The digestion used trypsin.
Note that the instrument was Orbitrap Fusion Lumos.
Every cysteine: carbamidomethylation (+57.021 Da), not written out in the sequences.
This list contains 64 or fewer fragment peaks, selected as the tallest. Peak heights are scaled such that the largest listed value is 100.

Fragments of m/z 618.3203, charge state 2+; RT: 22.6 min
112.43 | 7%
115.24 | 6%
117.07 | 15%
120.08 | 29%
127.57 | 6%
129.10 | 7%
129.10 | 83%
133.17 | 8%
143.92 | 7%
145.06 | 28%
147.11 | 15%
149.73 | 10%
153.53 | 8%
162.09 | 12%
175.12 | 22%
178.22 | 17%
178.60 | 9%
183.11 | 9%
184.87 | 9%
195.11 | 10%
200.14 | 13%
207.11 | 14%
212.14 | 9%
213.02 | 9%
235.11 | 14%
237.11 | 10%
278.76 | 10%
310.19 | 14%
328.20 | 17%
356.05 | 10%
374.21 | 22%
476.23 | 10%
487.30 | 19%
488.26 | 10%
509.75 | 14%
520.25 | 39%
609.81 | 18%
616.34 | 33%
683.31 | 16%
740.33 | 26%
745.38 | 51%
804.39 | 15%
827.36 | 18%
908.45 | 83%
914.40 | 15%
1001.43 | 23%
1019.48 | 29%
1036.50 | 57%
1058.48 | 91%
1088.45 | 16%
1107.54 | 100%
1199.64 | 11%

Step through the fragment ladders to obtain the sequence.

At charge 2+, a precursor m/z of 618.3203 gives a neutral mass of 1234.626 Da.

y series, C-terminal residue first, counted from water plus a proton (19.018):
y1 175.12: +156.10 = R
y3 374.21: +199.09 = possibly A + Q (order not shown)
y4 487.30: +113.09 = L/I
y5 616.34: +129.04 = E
y6 745.38: +129.04 = E
y7 908.45: +163.07 = Y
y8 1036.50: +128.05 = Q
y9 1107.54: +71.04 = A
Final y -> MH+: 128.09 = K

b ladder (N-terminus first), start = proton (1.007):
b2 200.14: +199.13 = possibly A + K (order not shown)
b3 328.20: +128.06 = Q

These singly charged ions give only part of the sequence: KAQYEEL<199.09>R. I and L are not distinguished.

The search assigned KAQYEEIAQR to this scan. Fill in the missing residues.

AQ accounts for the 199.09 gap (calc. 199.096).
The peptide's calculated mass is 1234.631 Da.

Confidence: 0.99
Fragment annotation: y9 1107.54, y7 908.45, y8 1036.50, y6 745.38, y5 616.34, y8-NH3 1019.48, y3 374.21, y1 175.12, y4 487.30, parent-NH3²⁺ 609.81, b3 328.20, y8-H2O²⁺ 509.75, b3-H2O 310.19, b2 200.14, b2-NH3 183.11